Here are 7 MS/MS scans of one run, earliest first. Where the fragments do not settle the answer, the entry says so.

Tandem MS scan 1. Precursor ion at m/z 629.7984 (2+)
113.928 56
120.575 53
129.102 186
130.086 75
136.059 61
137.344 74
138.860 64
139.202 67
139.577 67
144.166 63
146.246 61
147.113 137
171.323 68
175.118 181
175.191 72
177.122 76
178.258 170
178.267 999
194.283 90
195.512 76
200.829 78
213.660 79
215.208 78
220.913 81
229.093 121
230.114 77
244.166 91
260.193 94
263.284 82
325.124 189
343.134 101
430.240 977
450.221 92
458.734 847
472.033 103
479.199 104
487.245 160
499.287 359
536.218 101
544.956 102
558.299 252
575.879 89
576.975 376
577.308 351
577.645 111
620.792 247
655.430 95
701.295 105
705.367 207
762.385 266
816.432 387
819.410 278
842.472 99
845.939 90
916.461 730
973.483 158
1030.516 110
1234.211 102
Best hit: (cam)-GGGGGPGGFQPASR 65%
Labelled peaks:
175.118 y(1)
229.093 b(3)
325.124 b(5)-H2O
343.134 b(5)
430.240 y(4)
450.221 y(9)-NH3++
458.734 y(9)++
479.199 b(7)-H2O
487.245 y(10)++
536.218 b(8)-H2O
558.299 y(5)
620.792 parent-H2O++
701.295 b(9)
705.367 y(6)
762.385 y(7)
819.410 y(8)
916.461 y(9)
973.483 y(10)

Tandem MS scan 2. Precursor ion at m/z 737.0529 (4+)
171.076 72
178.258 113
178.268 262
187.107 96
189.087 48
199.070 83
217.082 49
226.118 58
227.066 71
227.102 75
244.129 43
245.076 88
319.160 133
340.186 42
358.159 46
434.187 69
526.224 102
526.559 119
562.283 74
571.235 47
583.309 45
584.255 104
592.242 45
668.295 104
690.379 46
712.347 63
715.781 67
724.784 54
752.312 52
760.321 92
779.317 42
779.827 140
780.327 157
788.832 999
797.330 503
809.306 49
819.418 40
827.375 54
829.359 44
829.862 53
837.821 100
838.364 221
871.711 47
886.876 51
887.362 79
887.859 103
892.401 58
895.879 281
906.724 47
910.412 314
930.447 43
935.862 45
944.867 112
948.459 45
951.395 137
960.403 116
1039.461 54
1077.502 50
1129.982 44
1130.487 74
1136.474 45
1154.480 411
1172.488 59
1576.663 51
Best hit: ESEDKPEIEDVGS(ph)DEEEEEKKDGDK 98%
Labelled peaks:
189.087 a(2)
199.070 b(2)-H2O
217.082 b(2)
227.066 int ED-H2O
227.102 int PE
244.129 y(2)-H2O
245.076 int ED
319.160 y(3)
340.186 int PEI
358.159 int IED
434.187 y(4)
562.283 y(5)
571.235 b(5)-H2O
584.255 int PEIED
668.295 y(11)++
690.379 y(6)
760.321 y(13)-H3PO4++
788.832 y(14)-H3PO4++
797.330 b(7)-H2O
809.306 y(13)++
819.418 y(7)
837.821 y(14)++
838.364 y(15)-H3PO4++
887.362 y(15)++
887.859 y(15)++ M+1
895.879 y(16)-H3PO4++
910.412 b(8)-H2O
930.447 y(8)-H2O
935.862 y(16)-H2O++
944.867 y(16)++
948.459 y(8)
960.403 y(17)-H3PO4++
1039.461 b(9)-H2O
1077.502 y(9)
1129.982 y(20)-H3PO4++
1130.487 y(20)-H3PO4++ M+1
1154.480 b(10)-H2O
1172.488 b(10)
1576.663 y(14)-H3PO4

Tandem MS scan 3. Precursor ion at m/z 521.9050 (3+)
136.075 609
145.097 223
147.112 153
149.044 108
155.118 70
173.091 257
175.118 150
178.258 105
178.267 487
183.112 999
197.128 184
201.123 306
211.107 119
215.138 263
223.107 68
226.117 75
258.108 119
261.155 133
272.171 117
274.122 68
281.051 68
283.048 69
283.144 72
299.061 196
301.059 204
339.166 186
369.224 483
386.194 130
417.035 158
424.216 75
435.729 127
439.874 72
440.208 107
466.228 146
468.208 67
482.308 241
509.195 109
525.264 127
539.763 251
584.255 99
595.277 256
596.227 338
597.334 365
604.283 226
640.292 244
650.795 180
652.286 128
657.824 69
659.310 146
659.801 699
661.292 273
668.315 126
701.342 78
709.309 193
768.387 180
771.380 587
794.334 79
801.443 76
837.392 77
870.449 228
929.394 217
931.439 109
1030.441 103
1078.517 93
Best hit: ELPGHTGYLSC(pam)C(cam)R 90%
Labelled peaks:
136.075 Imm-Y
175.118 y(1)
215.138 a(2)
509.195 y(3)
584.255 y(9)++
596.227 y(4)
652.286 y(11)-H2O++
661.292 y(11)++
709.309 y(5)
837.392 b(8)-H2O
929.394 y(7)
1030.441 y(8)

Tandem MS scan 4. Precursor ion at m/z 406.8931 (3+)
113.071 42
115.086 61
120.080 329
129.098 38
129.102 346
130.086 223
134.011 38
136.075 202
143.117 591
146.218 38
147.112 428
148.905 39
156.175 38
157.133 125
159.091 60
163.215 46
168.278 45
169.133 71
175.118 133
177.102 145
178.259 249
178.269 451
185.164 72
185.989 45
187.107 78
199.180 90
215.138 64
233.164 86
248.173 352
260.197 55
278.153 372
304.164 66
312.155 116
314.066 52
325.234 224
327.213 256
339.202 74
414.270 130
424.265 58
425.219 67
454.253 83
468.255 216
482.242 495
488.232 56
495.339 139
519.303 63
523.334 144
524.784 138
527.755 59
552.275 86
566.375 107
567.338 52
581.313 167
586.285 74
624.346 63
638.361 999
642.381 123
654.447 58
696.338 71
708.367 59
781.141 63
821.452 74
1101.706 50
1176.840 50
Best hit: (cam)-LRPVDVGFMK 85%
Labelled peaks:
120.080 Imm-F
129.102 y(1)-H2O
130.086 y(1)-NH3
143.117 a(1)
147.112 y(1)
278.153 y(2)
304.164 int VGF
312.155 int PVD
327.213 b(2)
424.265 b(3)
425.219 y(3)
468.255 int RPVD
482.242 y(4)
495.339 a(4)
523.334 b(4)
524.784 y(9)++
581.313 y(5)
638.361 b(5)
696.338 y(6)

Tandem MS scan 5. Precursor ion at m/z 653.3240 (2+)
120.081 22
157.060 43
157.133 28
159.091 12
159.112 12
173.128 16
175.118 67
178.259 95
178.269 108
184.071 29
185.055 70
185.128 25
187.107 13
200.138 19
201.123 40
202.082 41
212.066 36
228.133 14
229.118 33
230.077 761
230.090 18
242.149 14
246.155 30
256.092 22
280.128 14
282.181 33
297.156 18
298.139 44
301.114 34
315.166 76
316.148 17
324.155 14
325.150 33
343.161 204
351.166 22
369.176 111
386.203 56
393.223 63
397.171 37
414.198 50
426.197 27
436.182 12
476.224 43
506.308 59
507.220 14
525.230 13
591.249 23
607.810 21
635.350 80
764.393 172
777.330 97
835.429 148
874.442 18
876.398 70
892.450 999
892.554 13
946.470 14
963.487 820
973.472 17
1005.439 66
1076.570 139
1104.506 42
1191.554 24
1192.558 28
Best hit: NN(deam)LAGAEELFAR 85%; alternatively N(deam)NLAGAEELFAR 15%
Positional isomers that this scan does not fully resolve.
Labelled peaks for the leading candidate:
120.081 Imm-F
157.133 int LA-CO
175.118 y(1)
185.128 int LA
201.123 int N(deam)L-CO
202.082 a(2)
212.066 b(2)-H2O
229.118 int N(deam)L
230.077 b(2)
242.149 int LAG
246.155 y(2)
315.166 a(3)
325.150 b(3)-H2O
343.161 b(3)
386.203 a(4)
393.223 y(3)
397.171 b(4)-NH3
414.198 b(4)
506.308 y(4)
525.230 b(6)-NH3
635.350 y(5)
764.393 y(6)
835.429 y(7)
874.442 y(8)-H2O
892.450 y(8)
963.487 y(9)
1076.570 y(10)

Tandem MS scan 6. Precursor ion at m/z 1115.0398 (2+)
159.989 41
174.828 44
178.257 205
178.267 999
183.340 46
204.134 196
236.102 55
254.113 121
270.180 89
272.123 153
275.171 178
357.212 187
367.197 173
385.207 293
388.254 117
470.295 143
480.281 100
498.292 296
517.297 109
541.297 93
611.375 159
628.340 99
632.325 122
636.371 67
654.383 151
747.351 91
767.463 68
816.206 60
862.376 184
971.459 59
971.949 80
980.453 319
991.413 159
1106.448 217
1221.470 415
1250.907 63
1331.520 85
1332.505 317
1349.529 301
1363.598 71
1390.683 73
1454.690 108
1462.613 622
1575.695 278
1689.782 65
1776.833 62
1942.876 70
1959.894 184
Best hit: GVIPSSLLLQDDEDDDELAGK 75%
Labelled peaks:
204.134 y(2)
254.113 int PSS-H2O
270.180 b(3)
272.123 int PSS
275.171 y(3)
385.207 int IPSS
388.254 y(4)
498.292 int PSSLL
517.297 y(5)
541.297 b(6)
611.375 int PSSLLL
632.325 y(6)
636.371 b(7)-H2O
654.383 b(7)
747.351 y(7)
767.463 b(8)
862.376 y(8)
980.453 y(18)++
991.413 y(9)
1106.448 y(10)
1221.470 y(11)
1331.520 y(12)-H2O
1332.505 y(12)-NH3
1349.529 y(12)
1462.613 y(13)
1575.695 y(14)
1942.876 y(18)-NH3
1959.894 y(18)

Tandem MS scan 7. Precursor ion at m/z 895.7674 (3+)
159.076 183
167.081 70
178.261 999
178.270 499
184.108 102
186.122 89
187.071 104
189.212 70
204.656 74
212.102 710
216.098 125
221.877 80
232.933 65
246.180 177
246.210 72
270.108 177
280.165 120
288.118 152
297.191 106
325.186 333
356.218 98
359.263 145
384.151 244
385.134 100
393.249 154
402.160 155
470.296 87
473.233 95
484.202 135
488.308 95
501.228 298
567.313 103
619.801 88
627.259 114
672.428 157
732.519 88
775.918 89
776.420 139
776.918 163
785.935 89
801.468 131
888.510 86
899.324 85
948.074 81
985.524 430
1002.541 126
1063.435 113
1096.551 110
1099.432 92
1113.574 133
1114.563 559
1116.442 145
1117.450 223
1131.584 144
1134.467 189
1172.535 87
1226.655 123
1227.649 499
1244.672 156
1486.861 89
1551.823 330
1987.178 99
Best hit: unassigned

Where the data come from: Conditions of this sample: organism: Papio (baboon). Protease: trypsin. MS2 spectra: HCD, acquired on Orbitrap Fusion Lumos.